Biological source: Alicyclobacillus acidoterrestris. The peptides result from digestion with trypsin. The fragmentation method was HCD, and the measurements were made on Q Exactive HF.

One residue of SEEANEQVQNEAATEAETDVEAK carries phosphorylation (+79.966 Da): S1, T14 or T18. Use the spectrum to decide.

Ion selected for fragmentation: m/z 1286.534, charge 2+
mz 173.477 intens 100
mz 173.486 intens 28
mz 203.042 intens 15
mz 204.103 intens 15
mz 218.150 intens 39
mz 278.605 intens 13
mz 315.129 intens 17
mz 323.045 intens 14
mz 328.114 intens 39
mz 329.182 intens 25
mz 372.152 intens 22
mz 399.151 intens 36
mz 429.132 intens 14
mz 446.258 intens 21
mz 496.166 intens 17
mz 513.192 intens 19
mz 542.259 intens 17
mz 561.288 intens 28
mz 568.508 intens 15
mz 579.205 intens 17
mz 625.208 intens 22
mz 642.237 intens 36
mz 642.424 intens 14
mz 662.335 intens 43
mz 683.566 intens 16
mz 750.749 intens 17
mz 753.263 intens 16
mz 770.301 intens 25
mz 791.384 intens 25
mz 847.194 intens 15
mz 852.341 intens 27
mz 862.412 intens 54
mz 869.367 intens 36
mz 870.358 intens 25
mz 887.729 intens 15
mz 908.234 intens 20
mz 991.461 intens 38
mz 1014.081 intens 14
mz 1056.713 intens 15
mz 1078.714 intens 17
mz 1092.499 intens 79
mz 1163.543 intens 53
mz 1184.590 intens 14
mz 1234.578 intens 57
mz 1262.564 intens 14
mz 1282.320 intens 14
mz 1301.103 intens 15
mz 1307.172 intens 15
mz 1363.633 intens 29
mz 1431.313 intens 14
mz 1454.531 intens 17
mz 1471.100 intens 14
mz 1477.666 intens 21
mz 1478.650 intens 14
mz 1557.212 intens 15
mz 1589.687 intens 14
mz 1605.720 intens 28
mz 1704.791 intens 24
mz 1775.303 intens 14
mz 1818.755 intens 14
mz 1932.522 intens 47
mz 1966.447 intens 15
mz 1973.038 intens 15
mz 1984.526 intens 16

S(ph)EEANEQVQNEAATEAETDVEAK, modified at S1. It is S1, and not T14, that fits y10 at 1092.499, y11 at 1163.543 and y12 at 1234.578. The ions y8 at 862.412, y10 at 1092.499 and y12 at 1234.578 fit S1 and not T18.

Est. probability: 99%
Identified fragments:
- y2, 218.150
- int EAN, 315.129
- b3-H3PO4, 328.114
- y3-H2O, 329.182
- int NEQ, 372.152
- b4-H3PO4, 399.151
- y4, 446.258
- b5-H3PO4, 513.192
- y5, 561.288
- b6-H3PO4, 642.237
- y6, 662.335
- b7-H3PO4, 770.301
- y7, 791.384
- y8, 862.412
- b8-H3PO4, 869.367
- y9, 991.461
- y10, 1092.499
- y11, 1163.543
- y12, 1234.578
- y13, 1363.633
- y14, 1477.666
- y15, 1605.720
- y16, 1704.791